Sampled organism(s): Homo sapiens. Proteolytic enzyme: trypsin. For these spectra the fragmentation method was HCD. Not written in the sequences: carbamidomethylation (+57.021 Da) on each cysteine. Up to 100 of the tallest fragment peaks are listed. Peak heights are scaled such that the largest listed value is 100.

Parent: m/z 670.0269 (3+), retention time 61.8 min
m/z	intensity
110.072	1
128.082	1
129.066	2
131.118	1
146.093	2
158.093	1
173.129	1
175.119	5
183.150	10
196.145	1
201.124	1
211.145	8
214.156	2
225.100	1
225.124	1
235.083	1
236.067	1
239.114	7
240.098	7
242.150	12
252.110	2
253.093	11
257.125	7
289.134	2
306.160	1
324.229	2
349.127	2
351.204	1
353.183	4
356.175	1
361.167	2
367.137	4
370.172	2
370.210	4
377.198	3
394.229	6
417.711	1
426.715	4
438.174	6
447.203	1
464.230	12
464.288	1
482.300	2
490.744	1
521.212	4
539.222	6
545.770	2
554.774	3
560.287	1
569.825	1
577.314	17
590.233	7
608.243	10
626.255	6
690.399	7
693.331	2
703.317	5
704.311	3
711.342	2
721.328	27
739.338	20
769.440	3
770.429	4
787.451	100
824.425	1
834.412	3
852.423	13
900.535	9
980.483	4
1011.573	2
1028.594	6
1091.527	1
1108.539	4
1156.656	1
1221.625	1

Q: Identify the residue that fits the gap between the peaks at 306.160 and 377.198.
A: The gap equals 71.038 and corresponds to alanine (A), which has a residue mass of 71.037.

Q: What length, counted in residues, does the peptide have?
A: Residues: 18.

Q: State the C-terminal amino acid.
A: R, arginine.

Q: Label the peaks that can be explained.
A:
175.119 y1
306.160 y2
377.198 y3
464.230 y4
577.314 y5
690.399 y6
787.451 y7
394.229 y7++
900.535 y8
1028.594 y9
1156.656 y10
253.093 b2
367.137 b3
438.174 b4
539.222 b5
626.255 b6
739.338 b7
370.172 b7++
852.423 b8
426.715 b8++
980.483 b9
490.744 b9++
1108.539 b10
554.774 b10++
1221.625 b11
158.093 y1-NH3
289.134 y2-NH3
447.203 y4-NH3
560.287 y5-NH3
769.440 y7-H2O
770.429 y7-NH3
1011.573 y9-NH3
569.825 y10-H2O++
235.083 b2-H2O
349.127 b3-H2O
521.212 b5-H2O
608.243 b6-H2O
721.328 b7-H2O
361.167 b7-H2O++
834.412 b8-H2O
417.711 b8-H2O++
545.770 b10-H2O++
225.100 a2
711.342 a7
824.425 a8
173.129 int SI-CO
183.150 int LP-CO
201.124 int SI
211.145 int LP
214.156 int LQ-CO
242.150 int LQ
252.110 int HN
257.125 int QQ
324.229 int LPL
370.210 int LQQ
482.300 int PLLSA
110.072 imm H

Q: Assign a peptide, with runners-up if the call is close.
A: DHNATSILQQLPLLSAMR (0.99)

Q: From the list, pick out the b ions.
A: b2, b3, b4, b5, b6, b7, b8, b9, b10 and b11.

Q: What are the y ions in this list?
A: y1, y2, y3, y4, y5, y6, y7, y8, y9 and y10.

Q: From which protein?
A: BPI fold-containing family B member 1 (BPIFB1, Q8TDL5), residues 46 to 63.

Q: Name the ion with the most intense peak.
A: That peak, m/z 787.451, is y7: the last 7 residues (PLLSAMR), charge 1+.